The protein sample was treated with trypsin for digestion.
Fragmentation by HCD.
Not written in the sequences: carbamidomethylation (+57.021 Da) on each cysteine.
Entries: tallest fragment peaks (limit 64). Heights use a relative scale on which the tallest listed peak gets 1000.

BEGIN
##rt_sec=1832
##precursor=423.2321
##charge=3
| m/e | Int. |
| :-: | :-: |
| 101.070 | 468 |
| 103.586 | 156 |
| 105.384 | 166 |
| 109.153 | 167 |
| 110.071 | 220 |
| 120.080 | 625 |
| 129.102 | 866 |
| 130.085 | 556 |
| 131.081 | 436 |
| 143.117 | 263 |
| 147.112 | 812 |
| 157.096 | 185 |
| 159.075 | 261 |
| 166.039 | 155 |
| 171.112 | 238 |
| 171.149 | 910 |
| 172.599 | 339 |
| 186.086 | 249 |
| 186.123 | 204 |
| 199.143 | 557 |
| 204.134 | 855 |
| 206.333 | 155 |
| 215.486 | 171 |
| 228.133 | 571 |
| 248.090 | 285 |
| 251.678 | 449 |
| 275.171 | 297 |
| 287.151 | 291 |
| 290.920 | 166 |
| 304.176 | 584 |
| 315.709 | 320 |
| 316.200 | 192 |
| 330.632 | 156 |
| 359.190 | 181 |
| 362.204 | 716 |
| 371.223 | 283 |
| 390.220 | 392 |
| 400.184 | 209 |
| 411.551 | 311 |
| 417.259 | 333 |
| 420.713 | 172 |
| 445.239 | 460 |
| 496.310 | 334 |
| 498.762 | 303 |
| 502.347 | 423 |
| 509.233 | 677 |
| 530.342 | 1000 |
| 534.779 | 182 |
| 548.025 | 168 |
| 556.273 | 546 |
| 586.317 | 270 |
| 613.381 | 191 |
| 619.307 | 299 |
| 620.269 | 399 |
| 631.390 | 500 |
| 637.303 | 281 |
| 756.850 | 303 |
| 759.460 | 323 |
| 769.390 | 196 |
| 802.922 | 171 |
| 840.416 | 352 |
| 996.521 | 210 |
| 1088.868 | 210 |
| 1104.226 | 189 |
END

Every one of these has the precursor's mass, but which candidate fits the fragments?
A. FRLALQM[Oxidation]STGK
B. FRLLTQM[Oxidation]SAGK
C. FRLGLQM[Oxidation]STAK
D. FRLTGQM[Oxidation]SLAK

Answer: B
A count of matched b and y ions gives 4 for A, 12 for B, 3 for C and 3 for D.

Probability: 99%
Fragment assignments: 101.070 (imm. Q) | 120.080 (imm. F) | 129.102 (y1-18) | 130.085 (y1-17) | 131.081 (int(SA-28)) | 147.112 (y1) | 159.075 (int(SA)) | 172.599 (y4-18^2) | 186.123 (y2-18) | 204.134 (y2) | 275.171 (y3) | 287.151 (b2-17) | 304.176 (b2) | 316.200 (b5^2) | 362.204 (y4) | 371.223 (b6-18^2) | 417.259 (b3) | 445.239 (b7-17^2) | 502.347 (a4) | 509.233 (y5) | 530.342 (b4) | 613.381 (b5-18) | 620.269 (y6-17) | 631.390 (b5) | 637.303 (y6) | 759.460 (b6)